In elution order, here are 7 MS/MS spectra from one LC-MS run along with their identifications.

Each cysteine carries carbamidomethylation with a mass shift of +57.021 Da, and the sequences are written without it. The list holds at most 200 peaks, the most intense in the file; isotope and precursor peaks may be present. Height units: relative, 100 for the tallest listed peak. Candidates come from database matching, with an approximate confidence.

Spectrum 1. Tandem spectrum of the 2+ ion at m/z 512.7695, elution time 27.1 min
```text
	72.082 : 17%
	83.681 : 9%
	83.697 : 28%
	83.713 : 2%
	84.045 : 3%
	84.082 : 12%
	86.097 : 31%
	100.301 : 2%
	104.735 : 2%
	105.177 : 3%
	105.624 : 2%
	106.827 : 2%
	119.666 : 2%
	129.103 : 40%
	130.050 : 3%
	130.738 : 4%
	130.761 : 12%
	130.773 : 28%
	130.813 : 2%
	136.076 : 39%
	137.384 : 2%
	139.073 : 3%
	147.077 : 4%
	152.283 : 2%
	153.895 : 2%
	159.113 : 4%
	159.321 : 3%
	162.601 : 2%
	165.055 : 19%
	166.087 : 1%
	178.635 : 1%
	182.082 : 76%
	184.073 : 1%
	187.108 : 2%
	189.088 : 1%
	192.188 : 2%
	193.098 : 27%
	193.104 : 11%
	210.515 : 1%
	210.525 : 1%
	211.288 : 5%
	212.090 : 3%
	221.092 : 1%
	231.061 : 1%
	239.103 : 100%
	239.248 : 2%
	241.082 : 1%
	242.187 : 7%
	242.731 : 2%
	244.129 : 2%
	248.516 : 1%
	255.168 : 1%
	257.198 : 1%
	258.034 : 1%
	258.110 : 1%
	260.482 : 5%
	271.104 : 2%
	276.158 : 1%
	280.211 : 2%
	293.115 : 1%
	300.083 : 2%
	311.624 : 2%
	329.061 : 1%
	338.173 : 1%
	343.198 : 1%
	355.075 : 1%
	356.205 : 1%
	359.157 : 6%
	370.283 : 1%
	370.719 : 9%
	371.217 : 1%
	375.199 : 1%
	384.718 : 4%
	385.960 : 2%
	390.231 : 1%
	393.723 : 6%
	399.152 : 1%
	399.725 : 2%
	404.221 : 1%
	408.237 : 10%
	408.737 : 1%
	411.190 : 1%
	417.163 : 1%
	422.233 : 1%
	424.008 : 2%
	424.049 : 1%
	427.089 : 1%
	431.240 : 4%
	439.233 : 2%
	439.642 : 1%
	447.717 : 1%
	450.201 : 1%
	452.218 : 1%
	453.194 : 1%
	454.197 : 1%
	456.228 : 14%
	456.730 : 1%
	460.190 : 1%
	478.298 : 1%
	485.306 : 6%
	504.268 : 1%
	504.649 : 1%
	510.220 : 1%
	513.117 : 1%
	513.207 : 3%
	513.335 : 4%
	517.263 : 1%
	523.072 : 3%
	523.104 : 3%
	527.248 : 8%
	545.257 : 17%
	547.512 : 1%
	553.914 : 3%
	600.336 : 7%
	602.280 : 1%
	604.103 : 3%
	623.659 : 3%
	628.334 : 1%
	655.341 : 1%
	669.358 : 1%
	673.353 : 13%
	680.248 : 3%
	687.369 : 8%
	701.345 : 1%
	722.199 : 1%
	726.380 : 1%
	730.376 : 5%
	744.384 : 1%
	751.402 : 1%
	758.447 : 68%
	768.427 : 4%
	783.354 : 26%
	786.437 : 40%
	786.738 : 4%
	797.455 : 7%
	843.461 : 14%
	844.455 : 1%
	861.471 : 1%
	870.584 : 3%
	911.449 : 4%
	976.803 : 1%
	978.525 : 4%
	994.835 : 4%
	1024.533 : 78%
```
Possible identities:
- LKKDDSVGY [high, 99%]
Mass error: +0.8 ppm
Share of listed intensity explained: 60%
Bond coverage: 8 of 8
Order not shown by the fragments: none
Peak annotations: 72.082: immonium V, 84.082: immonium K-NH3, 86.097: immonium L/I, 136.076: immonium Y, 159.113: internal SV-CO, 182.082: y1, 187.108: internal SV, 221.092: y2-H2O, 231.061: internal DD, 239.103: y2, 242.187: b2, 244.129: internal KD, 257.198: internal KK, 338.173: y3, 359.157: internal KDD, 370.283: b3, 384.718: b7-H2O++, 393.723: b7++, 417.163: internal DDSV, 422.233: b8++, 447.717: y8-NH3++, 456.228: y8++, 456.730: y8++ iso1, 485.306: b4, 600.336: b5, 669.358: b6-H2O, 687.369: b6, 758.447: a7, 768.427: b7-H2O, 783.354: y7, 786.437: b7, 843.461: b8, 911.449: y8, 1024.533: parent

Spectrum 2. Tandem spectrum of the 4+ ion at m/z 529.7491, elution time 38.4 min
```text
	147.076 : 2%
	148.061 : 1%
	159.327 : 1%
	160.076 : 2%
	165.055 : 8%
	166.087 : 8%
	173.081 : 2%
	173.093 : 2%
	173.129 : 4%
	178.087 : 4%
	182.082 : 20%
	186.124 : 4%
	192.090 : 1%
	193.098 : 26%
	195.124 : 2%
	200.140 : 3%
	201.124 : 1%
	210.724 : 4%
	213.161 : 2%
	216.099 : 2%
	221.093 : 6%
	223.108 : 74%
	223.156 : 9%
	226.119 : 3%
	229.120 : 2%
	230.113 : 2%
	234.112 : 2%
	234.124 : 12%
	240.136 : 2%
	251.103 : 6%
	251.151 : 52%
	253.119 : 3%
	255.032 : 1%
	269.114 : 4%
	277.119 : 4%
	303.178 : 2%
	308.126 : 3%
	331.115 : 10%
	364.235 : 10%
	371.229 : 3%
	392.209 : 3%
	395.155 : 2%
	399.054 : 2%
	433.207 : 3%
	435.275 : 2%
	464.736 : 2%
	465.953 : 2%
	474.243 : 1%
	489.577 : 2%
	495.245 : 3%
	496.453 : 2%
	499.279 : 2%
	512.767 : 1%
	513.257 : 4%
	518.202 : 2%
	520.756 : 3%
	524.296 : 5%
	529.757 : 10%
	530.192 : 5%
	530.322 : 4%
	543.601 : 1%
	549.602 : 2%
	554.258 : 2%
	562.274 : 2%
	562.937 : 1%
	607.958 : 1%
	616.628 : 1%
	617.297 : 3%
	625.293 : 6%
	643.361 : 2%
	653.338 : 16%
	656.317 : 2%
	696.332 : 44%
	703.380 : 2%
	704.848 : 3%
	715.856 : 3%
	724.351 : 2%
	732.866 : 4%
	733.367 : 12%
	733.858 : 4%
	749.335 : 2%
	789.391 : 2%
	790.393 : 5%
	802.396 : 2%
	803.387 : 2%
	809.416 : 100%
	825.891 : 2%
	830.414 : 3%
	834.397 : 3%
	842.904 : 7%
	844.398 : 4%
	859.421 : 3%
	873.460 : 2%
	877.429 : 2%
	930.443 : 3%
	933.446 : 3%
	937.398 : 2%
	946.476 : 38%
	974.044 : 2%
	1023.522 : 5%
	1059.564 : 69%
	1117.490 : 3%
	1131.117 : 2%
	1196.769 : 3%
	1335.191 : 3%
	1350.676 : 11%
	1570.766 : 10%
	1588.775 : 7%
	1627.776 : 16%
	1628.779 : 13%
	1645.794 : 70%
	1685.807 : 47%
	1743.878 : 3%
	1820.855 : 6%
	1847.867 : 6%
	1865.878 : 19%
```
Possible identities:
- SYGYGGTGKKSTNSRFENY [fairly high, 90%]
Mass error: +0.7 ppm
Share of listed intensity explained: 27%
Bond coverage: 8 of 18
Order not shown by the fragments: S1-Y2, G6-T7, G8-K10, S11-E17
Peak annotations: 182.082: y1, 216.099: internal GGT, 223.108: a2, 251.103: b2, 308.126: b3, 715.856: y12++, 933.446: y17++, 1117.490: y9, 1570.766: y14-H2O, 1588.775: y14, 1627.776: y15-H2O, 1628.779: y15-H2O iso1, 1645.794: y15, 1820.855: b17, 1847.867: y17-H2O, 1865.878: y17

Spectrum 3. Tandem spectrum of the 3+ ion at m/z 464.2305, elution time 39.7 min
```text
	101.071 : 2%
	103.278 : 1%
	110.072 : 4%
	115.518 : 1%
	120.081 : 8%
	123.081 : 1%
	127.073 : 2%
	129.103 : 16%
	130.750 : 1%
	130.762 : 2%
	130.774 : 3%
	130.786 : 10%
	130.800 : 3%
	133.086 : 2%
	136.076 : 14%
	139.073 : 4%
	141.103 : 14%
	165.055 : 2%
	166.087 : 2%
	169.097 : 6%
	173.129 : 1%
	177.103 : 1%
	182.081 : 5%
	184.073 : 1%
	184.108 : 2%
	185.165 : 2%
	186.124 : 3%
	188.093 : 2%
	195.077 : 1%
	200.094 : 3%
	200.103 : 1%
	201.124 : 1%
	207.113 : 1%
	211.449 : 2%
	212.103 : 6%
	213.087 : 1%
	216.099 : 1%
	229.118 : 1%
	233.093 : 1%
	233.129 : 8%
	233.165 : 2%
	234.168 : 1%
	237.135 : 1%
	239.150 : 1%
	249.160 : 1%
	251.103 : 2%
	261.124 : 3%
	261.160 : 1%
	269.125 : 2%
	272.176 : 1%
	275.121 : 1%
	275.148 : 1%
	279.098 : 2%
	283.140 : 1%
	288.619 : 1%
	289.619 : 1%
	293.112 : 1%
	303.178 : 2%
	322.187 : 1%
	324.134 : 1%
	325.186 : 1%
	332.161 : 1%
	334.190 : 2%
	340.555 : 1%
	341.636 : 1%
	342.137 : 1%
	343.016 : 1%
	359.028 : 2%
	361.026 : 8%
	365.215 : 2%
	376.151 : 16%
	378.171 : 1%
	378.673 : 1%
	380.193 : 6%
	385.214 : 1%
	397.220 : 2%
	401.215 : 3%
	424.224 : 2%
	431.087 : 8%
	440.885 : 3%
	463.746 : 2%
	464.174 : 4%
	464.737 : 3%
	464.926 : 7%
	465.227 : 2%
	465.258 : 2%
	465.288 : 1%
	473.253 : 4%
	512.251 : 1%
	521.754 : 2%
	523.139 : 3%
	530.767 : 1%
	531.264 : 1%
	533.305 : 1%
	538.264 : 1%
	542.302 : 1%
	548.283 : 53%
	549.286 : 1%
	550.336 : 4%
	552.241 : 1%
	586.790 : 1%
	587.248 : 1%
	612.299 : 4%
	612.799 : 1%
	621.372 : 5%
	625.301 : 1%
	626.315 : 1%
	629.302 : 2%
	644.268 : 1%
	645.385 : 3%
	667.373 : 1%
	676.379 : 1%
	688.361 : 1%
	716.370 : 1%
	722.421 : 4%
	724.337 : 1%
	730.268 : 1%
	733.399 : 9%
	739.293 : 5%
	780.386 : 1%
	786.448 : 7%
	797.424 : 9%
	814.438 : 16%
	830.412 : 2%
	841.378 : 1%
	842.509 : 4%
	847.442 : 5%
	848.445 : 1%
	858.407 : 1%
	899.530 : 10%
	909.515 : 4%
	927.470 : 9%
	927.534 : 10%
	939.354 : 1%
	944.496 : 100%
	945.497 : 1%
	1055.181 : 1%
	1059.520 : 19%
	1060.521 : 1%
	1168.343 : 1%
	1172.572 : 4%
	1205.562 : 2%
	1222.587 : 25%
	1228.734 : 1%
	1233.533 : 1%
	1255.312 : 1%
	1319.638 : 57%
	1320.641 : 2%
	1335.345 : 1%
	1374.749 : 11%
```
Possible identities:
- APYDPNGKPERF [high, 99%]
Mass error: +1.4 ppm
Share of listed intensity explained: 59%
Bond coverage: 10 of 11
Order not shown by the fragments: P9-E10
Peak annotations: 120.081: immonium F, 136.076: immonium Y, 141.103: a2, 166.087: y1, 169.097: b2, 184.108: internal PN-CO, 186.124: internal GK, 212.103: internal PN, 213.087: internal DP, 233.129: internal PY-CO, 251.103: internal YD-CO, 261.124: internal PY, 269.125: internal PNG, 279.098: internal YD, 322.187: y2, 332.161: b3, 376.151: internal PYD, 397.220: internal PNGK, 424.224: y7++, 521.754: y9-NH3++, 548.283: y4, 549.286: y4 iso1, 587.248: internal PYDPN, 644.268: internal PYDPNG, 676.379: y5, 716.370: y6-NH3, 733.399: y6, 830.412: y7-NH3, 847.442: y7, 848.445: y7 iso1, 927.470: y8-NH3, 944.496: y8, 945.497: y8 iso1, 1059.520: y9, 1060.521: y9 iso1, 1205.562: y10-NH3, 1222.587: y10, 1319.638: y11, 1320.641: y11 iso1

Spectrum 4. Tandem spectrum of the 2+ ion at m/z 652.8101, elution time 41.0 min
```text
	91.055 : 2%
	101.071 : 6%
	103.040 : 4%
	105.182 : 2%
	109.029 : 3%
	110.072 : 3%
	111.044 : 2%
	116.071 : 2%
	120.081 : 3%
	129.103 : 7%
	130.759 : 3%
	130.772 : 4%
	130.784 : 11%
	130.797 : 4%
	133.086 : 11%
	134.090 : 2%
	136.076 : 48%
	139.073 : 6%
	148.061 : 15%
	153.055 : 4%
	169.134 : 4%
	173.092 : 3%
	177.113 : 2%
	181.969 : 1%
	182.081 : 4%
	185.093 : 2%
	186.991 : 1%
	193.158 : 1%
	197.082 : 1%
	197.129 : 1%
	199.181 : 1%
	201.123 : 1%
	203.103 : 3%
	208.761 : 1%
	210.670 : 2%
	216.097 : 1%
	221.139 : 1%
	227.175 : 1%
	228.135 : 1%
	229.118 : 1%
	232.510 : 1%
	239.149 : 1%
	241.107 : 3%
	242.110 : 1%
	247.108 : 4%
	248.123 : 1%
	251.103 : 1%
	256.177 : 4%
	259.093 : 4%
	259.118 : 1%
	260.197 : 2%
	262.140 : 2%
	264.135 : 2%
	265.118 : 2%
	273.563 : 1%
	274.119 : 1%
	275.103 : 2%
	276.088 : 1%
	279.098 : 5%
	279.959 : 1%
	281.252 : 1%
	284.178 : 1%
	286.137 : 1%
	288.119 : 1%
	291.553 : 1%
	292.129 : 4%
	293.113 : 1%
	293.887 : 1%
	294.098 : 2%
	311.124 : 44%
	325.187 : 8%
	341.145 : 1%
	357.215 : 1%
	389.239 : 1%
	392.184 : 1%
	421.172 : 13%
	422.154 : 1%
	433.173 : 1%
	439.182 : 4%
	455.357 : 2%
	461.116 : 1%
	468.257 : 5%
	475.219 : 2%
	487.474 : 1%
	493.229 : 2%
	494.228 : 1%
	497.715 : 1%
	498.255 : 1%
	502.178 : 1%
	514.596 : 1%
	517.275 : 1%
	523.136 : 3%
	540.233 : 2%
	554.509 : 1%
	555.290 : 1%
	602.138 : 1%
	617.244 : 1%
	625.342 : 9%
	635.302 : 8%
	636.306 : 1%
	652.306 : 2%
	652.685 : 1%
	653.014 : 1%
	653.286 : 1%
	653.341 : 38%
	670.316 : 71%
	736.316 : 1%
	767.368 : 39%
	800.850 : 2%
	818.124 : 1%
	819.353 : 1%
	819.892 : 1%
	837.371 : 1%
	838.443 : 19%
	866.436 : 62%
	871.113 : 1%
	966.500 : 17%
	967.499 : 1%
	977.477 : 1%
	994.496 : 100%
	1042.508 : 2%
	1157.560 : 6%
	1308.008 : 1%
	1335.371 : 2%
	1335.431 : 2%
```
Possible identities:
- RVPDSDPVQYE [high, 99%]
Mass error: +0.9 ppm
Share of listed intensity explained: 68%
Bond coverage: 8 of 10
Order not shown by the fragments: R1-V2, P3-D4
Peak annotations: 101.071: immonium Q, 136.076: immonium Y, 148.061: y1, 169.134: internal VP-CO, 197.129: internal VP, 228.135: internal VQ, 239.149: b2-NH3, 256.177: b2, 264.135: internal QY-CO, 292.129: internal QY, 293.113: y2-H2O, 311.124: y2, 325.187: internal PVQ, 421.172: y3-H2O, 422.154: y3-NH3, 439.182: y3, 468.257: b4, 555.290: b5, 635.302: y5, 636.306: y5 iso1, 670.316: b6, 767.368: b7, 819.353: y7-H2O, 837.371: y7, 838.443: a8, 866.436: b8, 966.500: a9, 967.499: a9 iso1, 977.477: b9-NH3, 994.496: b9, 1157.560: b10

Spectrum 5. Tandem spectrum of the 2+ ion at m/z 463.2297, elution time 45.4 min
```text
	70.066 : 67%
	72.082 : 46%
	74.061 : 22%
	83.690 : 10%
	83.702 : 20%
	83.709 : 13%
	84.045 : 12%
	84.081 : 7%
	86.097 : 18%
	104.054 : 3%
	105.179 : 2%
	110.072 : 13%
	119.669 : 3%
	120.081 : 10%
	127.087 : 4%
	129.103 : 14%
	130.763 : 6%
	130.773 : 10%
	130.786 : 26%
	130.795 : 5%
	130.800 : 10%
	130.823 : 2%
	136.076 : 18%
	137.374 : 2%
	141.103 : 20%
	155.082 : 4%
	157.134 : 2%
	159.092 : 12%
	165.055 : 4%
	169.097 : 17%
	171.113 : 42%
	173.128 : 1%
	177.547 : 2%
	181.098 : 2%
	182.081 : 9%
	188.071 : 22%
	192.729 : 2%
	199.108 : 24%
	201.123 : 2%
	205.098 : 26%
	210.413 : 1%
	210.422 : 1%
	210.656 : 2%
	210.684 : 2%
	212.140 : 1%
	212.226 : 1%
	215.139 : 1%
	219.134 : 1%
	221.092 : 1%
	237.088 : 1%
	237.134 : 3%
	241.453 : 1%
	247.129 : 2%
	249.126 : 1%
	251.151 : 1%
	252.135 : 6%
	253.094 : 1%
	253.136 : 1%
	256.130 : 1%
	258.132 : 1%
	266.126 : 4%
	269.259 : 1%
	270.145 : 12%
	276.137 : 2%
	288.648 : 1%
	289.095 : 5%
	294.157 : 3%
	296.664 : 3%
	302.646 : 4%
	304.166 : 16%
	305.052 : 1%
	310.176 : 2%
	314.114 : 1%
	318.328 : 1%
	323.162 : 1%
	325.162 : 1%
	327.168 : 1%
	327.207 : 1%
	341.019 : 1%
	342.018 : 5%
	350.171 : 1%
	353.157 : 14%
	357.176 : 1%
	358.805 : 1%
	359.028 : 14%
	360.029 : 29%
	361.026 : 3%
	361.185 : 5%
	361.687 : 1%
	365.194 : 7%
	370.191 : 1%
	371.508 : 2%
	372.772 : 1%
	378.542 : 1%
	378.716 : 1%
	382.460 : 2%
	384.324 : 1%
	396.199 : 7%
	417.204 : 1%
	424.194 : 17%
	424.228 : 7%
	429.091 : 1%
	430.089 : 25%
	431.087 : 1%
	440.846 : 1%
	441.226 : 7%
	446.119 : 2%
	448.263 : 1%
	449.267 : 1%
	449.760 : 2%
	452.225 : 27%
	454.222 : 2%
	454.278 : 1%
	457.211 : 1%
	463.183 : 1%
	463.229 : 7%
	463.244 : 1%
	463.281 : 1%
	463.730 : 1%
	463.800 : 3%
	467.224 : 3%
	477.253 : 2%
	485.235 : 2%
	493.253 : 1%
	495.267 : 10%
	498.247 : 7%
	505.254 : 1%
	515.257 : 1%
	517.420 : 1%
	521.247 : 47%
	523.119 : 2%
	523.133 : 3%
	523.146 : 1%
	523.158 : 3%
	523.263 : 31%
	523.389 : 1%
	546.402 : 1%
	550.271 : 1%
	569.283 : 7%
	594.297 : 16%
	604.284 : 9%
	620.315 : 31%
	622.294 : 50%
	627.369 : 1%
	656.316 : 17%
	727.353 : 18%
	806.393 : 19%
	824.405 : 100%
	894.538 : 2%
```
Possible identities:
- TPASAGHVW [high, 99%]
Mass error: -0.6 ppm
Share of listed intensity explained: 56%
Bond coverage: 8 of 8
Order not shown by the fragments: none
Peak annotations: 70.066: immonium P, 72.082: immonium V, 74.061: a1, 110.072: immonium H, 141.103: internal PA-CO, 159.092: immonium W, 169.097: internal PA, 171.113: a2, 181.098: b2-H2O, 199.108: b2, 205.098: y1, 237.134: internal HV, 252.135: b3-H2O, 253.136: b3-H2O iso1, 256.130: internal PAS, 266.126: internal AGH, 270.145: b3, 294.157: internal GHV, 302.646: b7-H2O++, 304.166: y2, 327.168: internal PASA, 353.157: internal SAGH, 357.176: b4, 361.185: b8++, 361.687: b8++ iso1, 365.194: internal AGHV, 441.226: y3, 454.222: parent-H2O++, 463.229: parent++, 463.730: parent++ iso1, 467.224: b6-H2O, 485.235: b6, 498.247: y4, 521.247: internal PASAGH, 569.283: y5, 594.297: a7, 604.284: b7-H2O, 622.294: b7, 656.316: y6, 727.353: y7, 806.393: y8-H2O, 824.405: y8

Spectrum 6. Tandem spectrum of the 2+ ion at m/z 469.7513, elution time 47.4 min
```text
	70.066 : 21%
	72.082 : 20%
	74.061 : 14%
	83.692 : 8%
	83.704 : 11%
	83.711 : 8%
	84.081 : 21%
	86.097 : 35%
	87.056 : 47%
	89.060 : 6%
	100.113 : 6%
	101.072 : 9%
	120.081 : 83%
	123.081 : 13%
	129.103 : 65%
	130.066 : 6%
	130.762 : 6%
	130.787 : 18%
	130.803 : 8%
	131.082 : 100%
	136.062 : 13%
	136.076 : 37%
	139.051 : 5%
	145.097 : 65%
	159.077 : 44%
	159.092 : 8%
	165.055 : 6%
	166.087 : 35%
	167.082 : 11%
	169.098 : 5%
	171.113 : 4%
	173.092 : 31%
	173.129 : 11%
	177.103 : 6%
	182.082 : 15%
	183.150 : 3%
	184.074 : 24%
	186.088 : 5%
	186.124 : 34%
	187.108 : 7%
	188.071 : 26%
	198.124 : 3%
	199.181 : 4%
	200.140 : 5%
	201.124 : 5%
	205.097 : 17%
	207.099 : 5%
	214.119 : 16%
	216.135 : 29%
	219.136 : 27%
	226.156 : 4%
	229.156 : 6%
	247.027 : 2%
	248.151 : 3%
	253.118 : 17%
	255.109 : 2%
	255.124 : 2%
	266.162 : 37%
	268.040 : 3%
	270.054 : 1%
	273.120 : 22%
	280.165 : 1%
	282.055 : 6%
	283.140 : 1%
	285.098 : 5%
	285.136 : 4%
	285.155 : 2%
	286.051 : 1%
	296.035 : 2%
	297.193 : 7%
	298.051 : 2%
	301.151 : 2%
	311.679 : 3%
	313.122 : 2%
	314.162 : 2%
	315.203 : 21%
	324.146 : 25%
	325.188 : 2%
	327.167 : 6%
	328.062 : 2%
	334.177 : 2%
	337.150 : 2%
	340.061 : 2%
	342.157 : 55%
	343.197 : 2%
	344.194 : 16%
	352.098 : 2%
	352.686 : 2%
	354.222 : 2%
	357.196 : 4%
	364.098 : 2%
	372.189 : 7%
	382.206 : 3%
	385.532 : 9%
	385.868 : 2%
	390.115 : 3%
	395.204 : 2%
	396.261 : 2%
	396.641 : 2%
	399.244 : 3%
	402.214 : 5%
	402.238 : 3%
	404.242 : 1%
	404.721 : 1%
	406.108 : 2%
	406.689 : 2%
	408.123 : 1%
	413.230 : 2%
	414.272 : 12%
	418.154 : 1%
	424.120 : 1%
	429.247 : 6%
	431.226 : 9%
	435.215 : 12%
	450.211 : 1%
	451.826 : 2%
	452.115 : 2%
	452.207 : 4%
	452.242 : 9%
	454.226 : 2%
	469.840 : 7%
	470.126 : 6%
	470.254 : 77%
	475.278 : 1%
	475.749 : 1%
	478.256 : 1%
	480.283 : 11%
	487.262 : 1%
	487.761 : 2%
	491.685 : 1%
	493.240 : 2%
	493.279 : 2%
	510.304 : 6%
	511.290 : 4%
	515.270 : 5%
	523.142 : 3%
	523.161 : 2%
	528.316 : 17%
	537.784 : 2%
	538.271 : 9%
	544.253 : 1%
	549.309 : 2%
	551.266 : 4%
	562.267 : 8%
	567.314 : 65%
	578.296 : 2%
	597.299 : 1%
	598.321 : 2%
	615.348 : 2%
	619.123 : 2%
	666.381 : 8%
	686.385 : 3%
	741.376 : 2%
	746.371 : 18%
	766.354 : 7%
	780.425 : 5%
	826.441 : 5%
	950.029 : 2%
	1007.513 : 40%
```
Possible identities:
- SANVSKVSF [high, 99%]
Mass error: +1.2 ppm
Share of listed intensity explained: 32%
Bond coverage: 6 of 8
Order not shown by the fragments: S1-A2, K6-V7
Peak annotations: 72.082: immonium V, 84.081: immonium K-NH3, 87.056: immonium N, 120.081: immonium F, 131.082: a2, 159.077: b2, 166.087: y1, 253.118: y2, 255.109: b3-H2O, 273.120: b3, 283.140: internal NVS-H2O, 285.155: b6-H2O++, 297.193: internal VSK-H2O, 301.151: internal NVS, 315.203: internal VSK, 334.177: y3-H2O, 344.194: a4, 372.189: b4, 382.206: y7-NH3++, 402.238: internal SKVS, 414.272: internal VSKV, 429.247: internal NVSK, 480.283: y4, 549.309: y5-H2O, 567.314: y5, 666.381: y6, 686.385: b7, 780.425: y7

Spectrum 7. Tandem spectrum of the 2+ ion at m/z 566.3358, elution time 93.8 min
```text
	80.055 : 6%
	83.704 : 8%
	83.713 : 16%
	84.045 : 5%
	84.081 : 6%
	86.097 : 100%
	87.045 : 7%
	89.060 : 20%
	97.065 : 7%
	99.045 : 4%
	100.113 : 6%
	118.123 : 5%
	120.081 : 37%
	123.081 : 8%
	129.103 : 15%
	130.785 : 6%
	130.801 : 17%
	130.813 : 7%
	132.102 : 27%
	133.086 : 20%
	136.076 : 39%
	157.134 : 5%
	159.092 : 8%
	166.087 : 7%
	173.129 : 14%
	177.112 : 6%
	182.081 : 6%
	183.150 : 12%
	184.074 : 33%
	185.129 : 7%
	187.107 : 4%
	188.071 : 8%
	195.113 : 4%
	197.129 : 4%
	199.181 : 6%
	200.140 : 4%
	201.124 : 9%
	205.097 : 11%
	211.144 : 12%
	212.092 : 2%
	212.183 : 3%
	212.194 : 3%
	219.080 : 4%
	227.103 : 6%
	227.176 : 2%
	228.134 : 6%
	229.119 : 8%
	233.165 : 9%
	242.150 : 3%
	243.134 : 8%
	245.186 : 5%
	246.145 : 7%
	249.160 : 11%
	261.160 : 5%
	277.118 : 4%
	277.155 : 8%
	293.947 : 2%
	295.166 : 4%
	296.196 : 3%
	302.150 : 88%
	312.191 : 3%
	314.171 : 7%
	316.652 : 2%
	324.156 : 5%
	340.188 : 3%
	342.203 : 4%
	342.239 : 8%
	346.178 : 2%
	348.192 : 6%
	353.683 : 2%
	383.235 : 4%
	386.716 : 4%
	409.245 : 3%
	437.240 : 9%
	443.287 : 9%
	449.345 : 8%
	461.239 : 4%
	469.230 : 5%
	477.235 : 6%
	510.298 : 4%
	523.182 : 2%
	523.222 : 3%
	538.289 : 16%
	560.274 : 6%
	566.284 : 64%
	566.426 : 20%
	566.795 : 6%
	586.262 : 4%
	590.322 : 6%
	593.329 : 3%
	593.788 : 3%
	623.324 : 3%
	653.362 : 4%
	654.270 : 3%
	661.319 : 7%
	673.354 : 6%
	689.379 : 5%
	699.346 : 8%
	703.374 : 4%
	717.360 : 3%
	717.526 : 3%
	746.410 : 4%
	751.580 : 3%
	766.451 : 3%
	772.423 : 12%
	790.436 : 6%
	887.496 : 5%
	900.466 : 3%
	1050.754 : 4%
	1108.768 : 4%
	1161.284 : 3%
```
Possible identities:
- YLAELVTPIL [high, 99%]
Mass error: -1.5 ppm
Share of listed intensity explained: 26%
Bond coverage: 8 of 9
Order not shown by the fragments: Y1-L2
Peak annotations: 84.045: immonium E-H2O, 86.097: immonium L/I, 132.102: y1, 136.076: immonium Y, 227.176: y2-H2O, 245.186: y2, 249.160: a2, 277.155: b2, 312.191: internal TPI, 314.171: internal LAE, 342.203: internal ELV, 342.239: y3, 348.192: b3, 443.287: y4, 477.235: b4, 590.322: b5, 772.423: b7-H2O, 790.436: b7, 887.496: b8

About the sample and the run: Source species: Homo sapiens. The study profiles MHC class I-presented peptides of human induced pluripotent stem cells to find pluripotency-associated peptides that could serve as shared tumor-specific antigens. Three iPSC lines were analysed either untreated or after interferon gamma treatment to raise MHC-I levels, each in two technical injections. Conditions of this sample: strain: Fibro-iPSC; material: cells; treatment: interferon gamma; dose: 40 ng/mL; time: 72 hours; extract: MHC class I immunoprecipitation (W6/32). The experiment did not involve protease digestion of the sample. Recorded on Q Exactive HF.